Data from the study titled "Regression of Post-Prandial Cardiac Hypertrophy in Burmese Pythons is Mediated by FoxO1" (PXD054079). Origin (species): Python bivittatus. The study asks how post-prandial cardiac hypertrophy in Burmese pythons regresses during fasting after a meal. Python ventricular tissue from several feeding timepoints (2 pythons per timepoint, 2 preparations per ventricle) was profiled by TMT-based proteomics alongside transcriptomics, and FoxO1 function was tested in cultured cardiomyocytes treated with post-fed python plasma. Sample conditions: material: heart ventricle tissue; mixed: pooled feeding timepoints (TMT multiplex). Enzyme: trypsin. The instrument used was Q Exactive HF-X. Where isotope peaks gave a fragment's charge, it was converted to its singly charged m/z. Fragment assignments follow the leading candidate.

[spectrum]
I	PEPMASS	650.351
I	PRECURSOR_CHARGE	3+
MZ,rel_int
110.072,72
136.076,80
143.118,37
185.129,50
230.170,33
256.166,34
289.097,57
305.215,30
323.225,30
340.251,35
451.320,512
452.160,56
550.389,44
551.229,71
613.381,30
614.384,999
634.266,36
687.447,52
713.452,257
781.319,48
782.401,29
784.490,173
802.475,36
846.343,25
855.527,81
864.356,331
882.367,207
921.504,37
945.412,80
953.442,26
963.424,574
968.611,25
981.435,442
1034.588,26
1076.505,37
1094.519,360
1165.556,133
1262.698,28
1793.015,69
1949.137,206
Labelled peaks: 451.32 (y(1) +K(tmtpro)) | 614.38 (y(2) +Y) | 713.45 (y(3) +V) | 784.49 (y(4) +A) | 855.53 (y(5) +A) | 968.61 (y(6) +L) | 289.10 (b(2) +C(cam)Q) | 452.16 (b(3) +Y) | 551.23 (b(4) +V) | 781.32 (b(6) +TE) | 882.37 (b(7) +T) | 981.44 (b(8) +V) | 1094.52 (b(9) +L) | 1165.56 (b(10) +A) | 634.27 (b(5)-H2O) | 864.36 (b(7)-H2O) | 963.42 (b(8)-H2O) | 1076.51 (b(9)-H2O) | 953.44 (a(8)) | 185.13 (int LA) | 256.17 (int LAA) | 136.08 (immonium Y) | 305.22 (cleaved tag)
Proposed sequence: C(cam)QYVTETVLAAVYK(tmtpro)
Chance of being right: 0.99
Other candidates: n/a
Formula: C82[13C]7H142N18[15N]2O26S
Calculated monoisotopic mass: 1948.0300 Da
Explained intensity: 84%
Bonds covered: 11 of 13
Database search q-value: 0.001
Protein: Fructose-bisphosphate aldolase (ALDOA, A0A9F2MXU9)